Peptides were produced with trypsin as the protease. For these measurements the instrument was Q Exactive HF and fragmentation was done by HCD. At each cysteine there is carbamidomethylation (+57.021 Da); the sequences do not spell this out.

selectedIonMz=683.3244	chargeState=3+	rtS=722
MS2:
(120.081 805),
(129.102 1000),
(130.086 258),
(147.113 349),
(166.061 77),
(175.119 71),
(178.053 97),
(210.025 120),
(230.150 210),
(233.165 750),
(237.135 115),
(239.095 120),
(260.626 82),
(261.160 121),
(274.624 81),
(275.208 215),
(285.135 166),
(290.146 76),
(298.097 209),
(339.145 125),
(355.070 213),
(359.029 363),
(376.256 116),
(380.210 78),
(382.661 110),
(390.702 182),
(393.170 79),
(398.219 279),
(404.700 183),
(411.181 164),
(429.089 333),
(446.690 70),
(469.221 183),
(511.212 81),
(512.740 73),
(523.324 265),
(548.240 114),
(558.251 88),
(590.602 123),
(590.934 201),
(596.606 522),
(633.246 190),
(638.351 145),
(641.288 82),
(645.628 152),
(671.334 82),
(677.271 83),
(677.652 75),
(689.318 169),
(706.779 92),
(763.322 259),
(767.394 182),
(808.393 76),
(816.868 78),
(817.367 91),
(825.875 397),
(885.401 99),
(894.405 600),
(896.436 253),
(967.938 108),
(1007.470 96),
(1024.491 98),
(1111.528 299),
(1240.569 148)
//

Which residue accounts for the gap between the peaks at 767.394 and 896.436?
The gap equals 129.042 and corresponds to glutamate (E), which has a residue mass of 129.043.

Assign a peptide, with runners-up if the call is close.
LFHCLHESQEEDFTKK [confident]

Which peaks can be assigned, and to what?
147.113 y1, 275.208 y2, 376.256 y3, 523.324 y4, 638.351 y5, 767.394 y6, 896.436 y7, 1024.491 y8, 1111.528 y9, 1240.569 y10, 689.318 y11(2+), 825.875 y13(2+), 894.405 y14(2+), 596.606 y14(3+), 967.938 y15(2+), 645.628 y15(3+), 261.160 b2, 398.219 b3, 558.251 b4, 671.334 b5, 808.393 b6, 404.700 b6(2+), 469.221 b7(2+), 512.740 b8(2+), 641.288 b10(2+), 763.322 b12(2+), 129.102 y1-H2O, 130.086 y1-NH3, 1007.470 y8-NH3, 816.868 y13-H2O(2+), 817.367 y13-NH3(2+), 885.401 y14-H2O(2+), 380.210 b3-H2O, 233.165 a2, 677.652 p-NH3(3+), 230.150 int. TK, 285.135 int. FH, 298.097 int. HC, 411.181 int. HCL, 548.240 int. HCLH, 120.081 Imm-F